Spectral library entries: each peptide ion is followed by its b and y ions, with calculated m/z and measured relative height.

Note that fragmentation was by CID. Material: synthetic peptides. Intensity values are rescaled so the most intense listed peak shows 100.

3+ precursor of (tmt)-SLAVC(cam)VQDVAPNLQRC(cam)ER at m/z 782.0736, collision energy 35
317.202 / 6 <b1+>
430.286 / 10 <b2+>
431.222 / 2 <y6++>
464.192 / 4 <y3+>
488.243 / 1 <y7++>
501.323 / 18 <b3+>
536.769 / 12 <y8++>
572.288 / 11 <y9++>
600.392 / 22 <b4+>
621.822 / 100 <y10++>
679.336 / 6 <y11++>
743.365 / 6 <y12++>
748.352 / 18 <y5+>
760.422 / 78 <b5+>
792.899 / 3 <y13++>
859.491 / 19 <b6+>
861.436 / 3 <y6+>
872.914 / 7 <y14++>
922.449 / 14 <y15++>
941.014 / 4 <b15++>
957.967 / 7 <y16++>
975.479 / 1 <y7+>
987.549 / 7 <b7+>
1014.509 / 18 <y17++>
1021.030 / 4 <b16++>
1072.532 / 11 <y8+>
1085.551 / 41 <b17++>
1102.576 / 46 <b8+>
1143.569 / 1 <y9+>
1201.645 / 6 <b9+>
1242.637 / 3 <y10+>
1272.682 / 8 <b10+>

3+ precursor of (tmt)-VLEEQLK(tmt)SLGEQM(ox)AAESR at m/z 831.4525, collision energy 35
649.908 / 67 <b7++>
693.424 / 67 <b8++>
700.408 / 33 <b4+>
749.966 / 67 <b9++>
778.477 / 33 <b10++>
842.998 / 67 <b11++>
907.027 / 33 <b12++>
994.426 / 67 <y9+>
1051.582 / 33 <b15++>
1082.559 / 33 <y17++>
1116.103 / 100 <b16++>
1159.619 / 33 <b17++>

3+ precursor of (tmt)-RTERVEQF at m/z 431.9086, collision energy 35
166.086 / 44 <y1+>
294.145 / 22 <y2+>
308.684 / 33 <b3++>
386.735 / 56 <b4++>
404.203 / 11 <y6++>
423.187 / 44 <y3+>
487.319 / 11 <b2+>
500.790 / 100 <b6++>
564.820 / 67 <b7++>
678.357 / 11 <y5+>

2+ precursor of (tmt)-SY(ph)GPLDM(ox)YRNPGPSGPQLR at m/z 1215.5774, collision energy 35
513.314 / 3 <y4+>
560.232 / 1 <b2+>
570.336 / 9 <y5+>
617.253 / 4 <b3+>
657.368 / 1 <y6+>
744.872 / 3 <y13++>
754.421 / 7 <y7+>
802.386 / 1 <y14++>
811.442 / 4 <y8+>
827.390 / 4 <b5+>
907.454 / 4 <y16++>
908.495 / 46 <y9+>
935.965 / 7 <y17++>
942.417 / 100 <b6+>
1022.538 / 16 <y10+>
1057.480 / 3 <y18++>
1071.979 / 4 <b17++>
1089.453 / 11 <b7+>
1128.521 / 8 <b18++>
1178.639 / 5 <y11+>
1252.516 / 4 <b8+>
1341.702 / 4 <y12+>
1408.617 / 8 <b9+>
1488.738 / 58 <y13+>
1522.660 / 22 <b10+>
1603.765 / 4 <y14+>
1619.713 / 1 <b11+>
1676.734 / 2 <b12+>
1870.923 / 1 <y17+>
1917.840 / 1 <b15+>

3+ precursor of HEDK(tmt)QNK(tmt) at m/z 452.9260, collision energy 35
267.109 / 18 <b2+>
370.200 / 16 <b4++>
376.276 / 24 <y1+>
382.136 / 9 <b3+>
434.230 / 24 <b5++>
488.321 / 40 <y4++>
490.319 / 12 <y2+>
491.251 / 15 <b6++>
545.835 / 100 <y5++>
610.356 / 74 <y6++>
618.377 / 9 <y3+>

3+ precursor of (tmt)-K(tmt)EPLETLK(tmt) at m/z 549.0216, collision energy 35
245.184 / 1 <y2++>
294.218 / 6 <b1++>
358.739 / 100 <b2++>
360.229 / 2 <y4++>
376.276 / 30 <y1+>
407.265 / 13 <b3++>
416.771 / 1 <y5++>
463.807 / 34 <b4++>
465.297 / 5 <y6++>
489.360 / 21 <y2+>
528.329 / 58 <b5++>
529.818 / 5 <y7++>
578.853 / 23 <b6++>
587.428 / 4 <b1+>
590.407 / 31 <y3+>
635.395 / 21 <b7++>
716.471 / 9 <b2+>
719.450 / 19 <y4+>
832.534 / 3 <y5+>
929.587 / 33 <y6+>
1055.650 / 2 <b5+>
1058.630 / 2 <y7+>
1269.782 / 1 <b7+>

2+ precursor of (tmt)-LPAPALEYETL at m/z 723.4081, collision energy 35
343.254 / 50 <b1+>
511.344 / 100 <b3+>
525.255 / 33 <y4+>
608.397 / 83 <b4+>
654.298 / 33 <y5+>
679.434 / 50 <b5+>
792.518 / 50 <b6+>
921.561 / 83 <b7+>
935.472 / 67 <y8+>
1084.624 / 33 <b8+>
1103.562 / 67 <y10+>
1213.667 / 67 <b9+>

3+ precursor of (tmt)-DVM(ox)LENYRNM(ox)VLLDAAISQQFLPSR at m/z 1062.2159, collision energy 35
359.204 / 7 <y3+>
926.979 / 2 <b13++>
962.505 / 7 <y8+>
984.492 / 29 <b14++>
1020.011 / 100 <b15++>
1075.589 / 5 <y9+>
1112.071 / 2 <b17++>
1146.627 / 5 <y10+>
1176.610 / 5 <y20++>
1217.664 / 32 <y11+>
1219.616 / 2 <b19++>
1332.691 / 5 <y12+>
1357.180 / 5 <b21++>
1413.722 / 12 <b22++>
1420.725 / 2 <y24++>
1445.775 / 2 <y13+>

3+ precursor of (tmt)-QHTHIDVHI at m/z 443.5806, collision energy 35
132.102 / 2 <y1+>
242.132 / 1 <y4++>
248.147 / 6 <b2++>
269.161 / 5 <y2+>
298.671 / 9 <b3++>
358.229 / 10 <b1+>
367.201 / 26 <b4++>
368.229 / 41 <y3+>
417.727 / 21 <y7++>
423.743 / 11 <b5++>
481.256 / 100 <b6++>
483.256 / 5 <y4+>
486.257 / 1 <y8++>
495.288 / 7 <b2+>
530.790 / 47 <b7++>
596.340 / 15 <y5+>
599.320 / 39 <b8++>
733.399 / 4 <y6+>
1060.574 / 1 <b7+>

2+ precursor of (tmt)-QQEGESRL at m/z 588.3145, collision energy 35
288.203 / 1 <y2+>
358.229 / 10 <b1+>
375.235 / 64 <y3+>
486.287 / 10 <b2+>
504.278 / 3 <y4+>
522.767 / 41 <b7++>
561.299 / 25 <y5+>
615.330 / 28 <b3+>
672.351 / 7 <b4+>
690.342 / 4 <y6+>
801.394 / 100 <b5+>
818.400 / 11 <y7+>
888.426 / 8 <b6+>

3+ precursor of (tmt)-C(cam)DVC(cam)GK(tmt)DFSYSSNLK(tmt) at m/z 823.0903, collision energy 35
376.276 / 29 <y1+>
390.201 / 3 <b1+>
470.769 / 3 <y6++>
489.360 / 6 <y2+>
505.228 / 30 <b2+>
587.819 / 5 <y8++>
589.807 / 12 <b6++>
603.403 / 8 <y3+>
604.296 / 9 <b3+>
645.332 / 2 <y9++>
647.320 / 100 <b7++>
690.435 / 9 <y4+>
720.854 / 20 <b8++>
764.327 / 17 <b4+>
777.467 / 24 <y5+>
845.902 / 5 <b10++>
852.472 / 9 <y11++>
889.418 / 2 <b11++>
932.934 / 17 <b12++>
940.530 / 11 <y6+>
982.022 / 47 <y13++>
989.956 / 9 <b13++>
1027.562 / 9 <y7+>
1039.535 / 18 <y14++>
1046.498 / 17 <b14++>
1174.631 / 33 <y8+>
1289.657 / 6 <y9+>
1293.633 / 2 <b7+>